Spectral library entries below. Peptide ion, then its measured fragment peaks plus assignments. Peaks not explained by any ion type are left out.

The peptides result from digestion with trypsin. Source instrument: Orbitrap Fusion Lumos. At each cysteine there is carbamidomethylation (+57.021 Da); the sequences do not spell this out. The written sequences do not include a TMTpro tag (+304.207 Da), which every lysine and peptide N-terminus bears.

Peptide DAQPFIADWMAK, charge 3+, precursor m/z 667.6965
159.091=290 (imm(W))
217.133=145 (int PF-CO)
245.127=63 (int PF)
274.118=27 (int DW-CO)
300.154=27 (int IAD)
302.112=36 (int DW)
305.214=26 (intact tag)
358.212=40 (int PFI)
373.149=22 (int ADW)
420.241=78 (b1)
429.248=18 (int PFIA)
451.319=312 (y1)
463.283=16 (a2)
491.278=116 (b2)
522.356=549 (y2)
544.275=66 (int PFIAD)
591.341=66 (a3)
619.336=999 (b3)
653.397=264 (y3)
716.388=23 (b4)
835.462=46 (a5)
839.473=64 (y4)
846.432=17 (b5-NH3)
863.456=256 (b5)
936.484=15 (y5-H2O)
948.548=15 (a6)
954.502=48 (y5)
976.541=63 (b6)
1025.540=42 (y6)
1047.575=26 (b7)
1162.603=176 (b8)
Confidence: firm, 99%

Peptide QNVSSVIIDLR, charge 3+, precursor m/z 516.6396
175.119=195 (y1)
271.175=90 (y2-NH3)
288.202=793 (y2)
305.214=160 (intact tag)
403.229=75 (y3)
433.272=302 (b1)
519.317=88 (a2)
547.315=999 (b2)
629.396=386 (y5)
646.380=106 (b3)
728.463=62 (y6)
802.439=180 (b5-H2O)
815.496=271 (y7)
820.448=75 (b5)
902.527=265 (y8)
919.514=123 (b6)
Confidence: firm, 99%

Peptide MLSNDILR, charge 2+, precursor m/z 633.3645
175.118=554 (y1)
271.176=133 (y2-NH3)
288.203=93 (y2)
305.213=354 (intact tag)
401.286=999 (y3)
408.259=89 (a1)
436.255=285 (b1)
549.339=168 (b2)
636.369=175 (b3)
717.387=113 (y6)
830.471=212 (y7)
865.440=853 (b5)
961.502=95 (b6-NH3)
978.523=250 (b6)
Confidence: firm, 99%

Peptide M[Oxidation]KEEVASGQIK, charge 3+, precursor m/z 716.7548
305.214=46 (intact tag)
451.320=208 (y1)
507.302=27 (b3++)
564.404=110 (y2)
571.822=87 (b4++)
621.355=74 (b5++)
656.874=52 (b6++)
695.422=999 (parent-CH4SO+++)
728.903=33 (b8++)
749.484=109 (y4)
792.933=69 (b9++)
836.514=136 (y5)
849.012=27 (y10++)
849.474=45 (b10++)
890.521=42 (y6-NH3)
907.552=107 (y6)
1006.622=31 (y7)
1135.666=24 (y8)
1520.848=17 (b9-CH4SO)
Confidence: firm, 99%

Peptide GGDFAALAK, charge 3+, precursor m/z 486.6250
120.080=191 (imm(F))
157.133=95 (int AL-CO)
185.128=39 (int AL)
261.682=14 (y2++)
305.213=55 (intact tag)
362.238=14 (b1)
419.257=27 (b2)
451.320=667 (y1)
522.356=999 (y2)
534.283=799 (b3)
635.441=170 (y3)
653.357=72 (a4)
681.352=882 (b4)
706.477=74 (y4)
724.394=78 (a5)
752.388=681 (b5)
795.430=61 (a6)
823.425=591 (b6)
Confidence: firm, 99%